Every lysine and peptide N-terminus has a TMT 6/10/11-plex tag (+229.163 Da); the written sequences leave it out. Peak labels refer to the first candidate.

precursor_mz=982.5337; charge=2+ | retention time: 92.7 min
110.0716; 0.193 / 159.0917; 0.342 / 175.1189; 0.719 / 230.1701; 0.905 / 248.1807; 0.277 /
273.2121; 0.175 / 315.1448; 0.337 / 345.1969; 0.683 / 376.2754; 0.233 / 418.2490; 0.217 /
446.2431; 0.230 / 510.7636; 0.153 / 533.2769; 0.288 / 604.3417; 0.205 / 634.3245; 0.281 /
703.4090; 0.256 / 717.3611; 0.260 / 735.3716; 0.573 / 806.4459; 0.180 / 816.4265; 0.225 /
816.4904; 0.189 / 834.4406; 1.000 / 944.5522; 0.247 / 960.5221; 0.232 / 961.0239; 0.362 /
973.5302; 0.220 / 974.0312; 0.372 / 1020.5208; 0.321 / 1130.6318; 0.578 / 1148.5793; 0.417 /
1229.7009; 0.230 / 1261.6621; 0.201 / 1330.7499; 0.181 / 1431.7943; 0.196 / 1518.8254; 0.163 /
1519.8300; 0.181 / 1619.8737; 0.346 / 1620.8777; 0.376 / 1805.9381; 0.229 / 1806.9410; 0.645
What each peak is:
ion	m/z
y(1)	175.12
y(6)	604.34
y(7)	703.41
y(8)	816.49
y(9)	944.55
y(10)	1130.63
y(11)	1229.70
y(12)	1330.75
y(13)	1431.79
b(1)	345.20
b(2)	446.24
b(3)	533.28
b(4)	634.32
b(5)	735.37
b(6)	834.44
b(7)	1020.52
b(8)	1148.58
b(9)	1261.66
b(5)-H2O	717.36
b(6)-H2O	816.43
a(2)	418.25
a(6)	806.45
parent-H2O++	973.53
parent-NH3++	974.03
internal-WQ	315.14
Imm-W	159.09
cleaved tag	230.17
Best match: DTSTTVWQIVSATVAR
ID confidence: confident
Chemical formula: C83[13C]4H143N22[15N]O28 | Share of listed intensity explained: 73% | Backbone bonds with an ion: 11 of 15

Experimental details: Organism of origin: Equus caballus. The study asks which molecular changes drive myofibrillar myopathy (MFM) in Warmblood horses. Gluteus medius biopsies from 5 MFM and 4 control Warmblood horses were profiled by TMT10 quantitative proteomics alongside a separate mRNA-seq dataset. Cleaved with trypsin. Source instrument: Q Exactive HF.